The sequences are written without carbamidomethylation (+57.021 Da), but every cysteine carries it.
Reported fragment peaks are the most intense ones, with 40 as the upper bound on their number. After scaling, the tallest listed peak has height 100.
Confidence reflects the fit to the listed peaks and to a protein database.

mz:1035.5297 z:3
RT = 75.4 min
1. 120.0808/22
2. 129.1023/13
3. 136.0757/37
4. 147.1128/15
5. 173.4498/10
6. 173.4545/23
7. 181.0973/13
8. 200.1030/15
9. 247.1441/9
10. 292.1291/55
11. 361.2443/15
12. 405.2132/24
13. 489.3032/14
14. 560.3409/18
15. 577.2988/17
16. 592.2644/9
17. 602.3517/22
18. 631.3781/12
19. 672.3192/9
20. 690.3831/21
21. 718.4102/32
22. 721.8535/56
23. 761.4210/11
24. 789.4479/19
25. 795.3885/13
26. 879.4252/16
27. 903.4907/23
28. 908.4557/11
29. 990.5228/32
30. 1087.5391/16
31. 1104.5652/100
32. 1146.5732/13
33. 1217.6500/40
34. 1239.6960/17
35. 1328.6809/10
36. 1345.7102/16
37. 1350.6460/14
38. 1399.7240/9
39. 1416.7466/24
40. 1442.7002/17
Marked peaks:
y1 147.1128
y3 361.2443
y4 489.3032
y5 560.3409
y6 631.3781
y7 718.4102
y8 789.4479
y9 903.4907
y10 990.5228
y11 1104.5652
y12 1217.6500
y13 1345.7102
y14 1416.7466
b5 577.2988
b6 690.3831
b7 761.4210
b8 908.4557
b12++ 672.3192
b13 1442.7002
b13++ 721.8535
b14++ 795.3885
y1-H2O 129.1023
y11-NH3 1087.5391
y13-NH3 1328.6809
y14-NH3 1399.7240
AQ internal 200.1030
VF internal 247.1441
GYIA internal 405.2132
F immonium 120.0808
Y immonium 136.0757
Peptide: KDLGYIAM[+15.9949]TYGNVFVAQINSNASAAQTIK
Conf.: 0.99
Next best: none in contention
Mods: oxidation on M8
Mass error: +0.8 ppm
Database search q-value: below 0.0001
From protein: Pyruvate-ferredoxin/flavodoxin oxidoreductase (por, A0AA86AQI5)
Residues: 1031-1059
Taxon: Sulfurospirillum multivorans
Residues the ladder does not order: K1-Y5, T9-N12, T27-I28

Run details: Organisms in this study: Sulfurospirillum multivorans and Sulfurospirillum cavolei NBRC 109482. Experimental condition: material: cells; extract: crude extract, short SDS gel cleanup. enzyme=trypsin. Recorded with HCD fragmentation (instrument: Orbitrap Fusion).